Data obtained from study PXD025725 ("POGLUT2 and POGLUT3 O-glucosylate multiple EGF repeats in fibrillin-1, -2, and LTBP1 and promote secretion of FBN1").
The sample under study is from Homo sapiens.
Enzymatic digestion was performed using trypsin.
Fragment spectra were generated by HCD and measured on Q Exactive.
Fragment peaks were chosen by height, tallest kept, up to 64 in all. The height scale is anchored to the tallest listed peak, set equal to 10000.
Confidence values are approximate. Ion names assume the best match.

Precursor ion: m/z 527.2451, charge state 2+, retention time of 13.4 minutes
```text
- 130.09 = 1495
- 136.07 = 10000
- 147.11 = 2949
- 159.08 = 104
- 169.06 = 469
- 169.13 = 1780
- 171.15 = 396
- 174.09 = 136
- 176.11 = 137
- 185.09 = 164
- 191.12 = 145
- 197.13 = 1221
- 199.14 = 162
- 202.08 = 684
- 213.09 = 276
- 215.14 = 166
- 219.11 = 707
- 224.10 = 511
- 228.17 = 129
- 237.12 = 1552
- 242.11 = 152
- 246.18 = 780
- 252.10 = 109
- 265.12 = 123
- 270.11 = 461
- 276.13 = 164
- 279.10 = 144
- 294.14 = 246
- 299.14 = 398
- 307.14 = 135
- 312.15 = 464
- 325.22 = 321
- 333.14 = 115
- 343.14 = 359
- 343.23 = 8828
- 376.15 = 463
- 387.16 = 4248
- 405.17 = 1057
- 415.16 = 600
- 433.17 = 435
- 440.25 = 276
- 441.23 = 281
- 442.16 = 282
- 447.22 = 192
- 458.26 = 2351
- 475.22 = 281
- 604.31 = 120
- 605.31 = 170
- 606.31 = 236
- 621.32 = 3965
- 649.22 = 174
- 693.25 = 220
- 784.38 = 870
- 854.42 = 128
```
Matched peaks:
  147.11 y(1) +K
  246.18 y(2) +V
  343.23 y(3) +P
  458.26 y(4) +D
  621.32 y(5) +Y
  784.38 y(6) +Y
  169.06 b(2) +(pyro)-QG
  270.11 b(3) +T
  433.17 b(4) +Y
  130.09 y(1)-NH3
  228.17 y(2)-H2O
  325.22 y(3)-H2O
  440.25 y(4)-H2O
  441.23 y(4)-NH3
  252.10 b(3)-H2O
  415.16 b(4)-H2O
  693.25 b(6)-H2O
  242.11 a(3)
  405.17 a(4)
  159.08 internal GT
  169.13 internal PV-CO
  185.09 internal DP-CO
  197.13 internal PV
  213.09 internal DP
  237.12 internal TY-CO
  265.12 internal TY
  279.10 internal YD
  312.15 internal DPV
  376.15 internal YDP
  442.16 internal YYD
  475.22 internal YDPV
  136.07 imm(Y)
Matches:
- (pyro)-QGTYYDPVK (very high)
Modifications: cyclisation to pyroglutamate on the N-terminus
Calculated mass: 1052.4815 Da
Precursor mass error: -5.5 ppm
Cleavages seen: 7 of 8
From protein: Latent-transforming growth factor beta-binding protein 1 (LTBP1, Q14766)
Taxon: Homo sapiens
Neutral mass: 1052.476 Da
Order not fixed by the main ion series: Q1-G2